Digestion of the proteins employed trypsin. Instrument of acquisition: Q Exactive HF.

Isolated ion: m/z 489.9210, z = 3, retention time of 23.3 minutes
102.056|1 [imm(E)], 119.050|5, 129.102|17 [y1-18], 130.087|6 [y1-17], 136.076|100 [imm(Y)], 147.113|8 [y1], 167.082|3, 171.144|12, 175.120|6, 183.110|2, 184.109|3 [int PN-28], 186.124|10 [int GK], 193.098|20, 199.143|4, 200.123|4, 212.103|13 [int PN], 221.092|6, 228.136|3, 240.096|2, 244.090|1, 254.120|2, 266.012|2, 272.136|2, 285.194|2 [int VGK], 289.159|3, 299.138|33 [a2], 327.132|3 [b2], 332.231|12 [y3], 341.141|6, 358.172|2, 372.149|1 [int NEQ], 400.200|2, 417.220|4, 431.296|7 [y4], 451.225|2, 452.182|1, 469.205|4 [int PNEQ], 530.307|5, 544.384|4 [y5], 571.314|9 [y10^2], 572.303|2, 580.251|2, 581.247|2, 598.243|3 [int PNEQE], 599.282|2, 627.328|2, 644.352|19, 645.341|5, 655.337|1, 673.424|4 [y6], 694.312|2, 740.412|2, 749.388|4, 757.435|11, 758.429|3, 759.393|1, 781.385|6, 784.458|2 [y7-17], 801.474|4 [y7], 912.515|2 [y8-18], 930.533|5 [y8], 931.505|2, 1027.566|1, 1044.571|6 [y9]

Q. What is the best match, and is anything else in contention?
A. YYPNEQELVGKK (99%)
Likely also present: GYLNLQNR [z=2] - 175.120 -> y1, 221.092 -> b2, 417.220 -> y3, 530.307 -> y4, 644.352 -> y5, 757.435 -> y6